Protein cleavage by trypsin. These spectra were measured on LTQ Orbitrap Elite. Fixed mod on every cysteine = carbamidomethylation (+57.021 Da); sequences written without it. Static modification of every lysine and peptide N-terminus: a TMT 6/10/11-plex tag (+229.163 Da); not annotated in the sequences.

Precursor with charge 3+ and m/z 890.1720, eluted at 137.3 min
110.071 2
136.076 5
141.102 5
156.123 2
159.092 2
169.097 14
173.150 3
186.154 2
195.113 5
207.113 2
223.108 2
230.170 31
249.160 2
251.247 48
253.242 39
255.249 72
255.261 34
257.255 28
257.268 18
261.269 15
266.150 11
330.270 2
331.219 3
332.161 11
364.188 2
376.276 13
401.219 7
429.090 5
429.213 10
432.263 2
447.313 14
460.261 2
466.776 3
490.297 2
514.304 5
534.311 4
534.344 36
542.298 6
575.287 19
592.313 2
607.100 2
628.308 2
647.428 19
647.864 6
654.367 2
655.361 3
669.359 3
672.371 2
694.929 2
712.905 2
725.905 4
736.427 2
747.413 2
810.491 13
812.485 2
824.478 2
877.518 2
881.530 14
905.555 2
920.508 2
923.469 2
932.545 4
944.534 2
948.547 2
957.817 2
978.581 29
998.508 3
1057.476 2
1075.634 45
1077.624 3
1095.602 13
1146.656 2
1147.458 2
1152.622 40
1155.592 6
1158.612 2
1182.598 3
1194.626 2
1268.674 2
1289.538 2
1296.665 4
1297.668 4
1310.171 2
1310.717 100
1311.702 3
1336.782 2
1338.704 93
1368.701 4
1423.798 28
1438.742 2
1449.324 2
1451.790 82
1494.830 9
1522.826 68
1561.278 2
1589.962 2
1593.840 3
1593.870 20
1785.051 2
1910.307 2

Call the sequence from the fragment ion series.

A neutral mass of 2667.494 Da follows from the precursor at m/z 890.1720 with charge 3+.

y series read C-terminus first; origin at water plus a proton (19.018):
y1 376.276: +357.258 = K(+229.16)
y2 447.313: +71.037 = A
y3 534.344: +87.031 = S
y4 647.428: +113.084 = L/I
y5 810.491: +163.063 = Y
y6 881.530: +71.039 = A
y7 978.581: +97.051 = P
y8 1075.634: +97.053 = P
End of the y ladder to MH+: 1592.87 = a gap that this step does not resolve

From the N-terminus, the b series, with one proton (1.007) as its origin:
b1 331.219: +330.212 = T with the terminal +229.16
b2 460.261: +129.042 = E
b3 575.287: +115.026 = D
b4 932.545: +357.258 = K(+229.16)
b5 1095.602: +163.057 = Y
b6 1152.622: +57.020 = G
b7 1338.704: +186.082 = W
b8 1451.790: +113.086 = L/I
b9 1522.826: +71.036 = A
b10 1593.870: +71.044 = A

TEDKYGWLAAPPAYISAK, calculated mass 2667.488 Da, is the peptide that was matched. The masses do not tell L from I, so that choice is not read from the ladders.

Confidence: very strong
Peak assignments:
* 1310.717 = a7
* 1338.704 = b7
* 1451.790 = b8
* 1522.826 = b9
* 1075.634 = y8
* 1152.622 = b6
* 534.344 = y3
* 230.170 = cleaved tag
* 978.581 = y7
* 1423.798 = a8
* 1593.870 = b10
* 575.287 = b3
* 647.428 = y4
* 447.313 = y2
* 169.097 = internal AP
* 881.530 = y6
* 1095.602 = b5
* 810.491 = y5
* 376.276 = y1
* 332.161 = internal PAY
* 266.150 = internal APP
* 429.213 = internal PPAY
* 1494.830 = a9
* 542.298 = internal PPAYI
* 141.102 = internal AP-CO
* 195.113 = internal PP
* 136.076 = Y immonium
* 932.545 = b4
* 466.776 = b4^2+
* 331.219 = b1
* 460.261 = b2
* 159.092 = W immonium
* 432.263 = a2
* 364.188 = internal YIS